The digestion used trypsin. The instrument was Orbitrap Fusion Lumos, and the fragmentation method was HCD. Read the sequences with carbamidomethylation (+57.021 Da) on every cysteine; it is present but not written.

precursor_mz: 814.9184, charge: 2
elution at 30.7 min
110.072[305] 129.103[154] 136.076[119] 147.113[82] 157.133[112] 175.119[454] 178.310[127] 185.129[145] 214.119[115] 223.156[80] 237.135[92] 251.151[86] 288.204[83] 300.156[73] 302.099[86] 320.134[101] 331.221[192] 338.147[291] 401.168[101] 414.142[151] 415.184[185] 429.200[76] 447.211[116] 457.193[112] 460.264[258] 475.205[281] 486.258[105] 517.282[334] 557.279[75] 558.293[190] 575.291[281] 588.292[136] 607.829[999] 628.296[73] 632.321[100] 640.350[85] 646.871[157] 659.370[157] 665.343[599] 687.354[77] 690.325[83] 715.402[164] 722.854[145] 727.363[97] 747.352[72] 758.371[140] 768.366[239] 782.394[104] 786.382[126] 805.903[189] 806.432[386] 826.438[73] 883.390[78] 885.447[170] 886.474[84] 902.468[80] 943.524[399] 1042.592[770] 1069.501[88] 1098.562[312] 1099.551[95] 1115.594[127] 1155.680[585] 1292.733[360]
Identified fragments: y1 +R (175.12), y2 +R (331.22), y3 +E (460.26), y4 +D (575.29), y5 +D (690.33), y7 +VL (902.47), y10^2 +GGV (558.29), y11^2 +V (607.83), y12^2 +D (665.34), y13^2 +D (722.85), y14^2 +A (758.37), b2 +IA (185.13), b3 +D (300.16), b4 +D (415.18), b7 +VGG (628.30), b8 +V (727.36), b9 +V (826.44), y4-H2O (557.28), y6-NH3 (786.38), y7-NH3 (885.45), y10-NH3 (1098.56), a2 (157.13), internal-VGG (214.12), internal-ADD (302.10), internal-ADDV (401.17)
Putative IDs: {"IADDVGGVVLDDERR": "99%"}
Calculated monoisotopic mass: 1627.8166 Da | Matched intensity: 42% | Cleavages seen: 13 of 14 | Observed mass: 1627.822 Da | Residues whose order the peaks leave open: none
Apparently also in the isolation window: EAHHIVGEAVVEAIR, 2+, precursor 815.44. Ions: y2 (288.20), b3 (338.15), b4 (475.21), b5 (588.29), b6 (687.35), y9 (943.52), y10 (1042.59), y11 (1155.68), y12 (1292.73)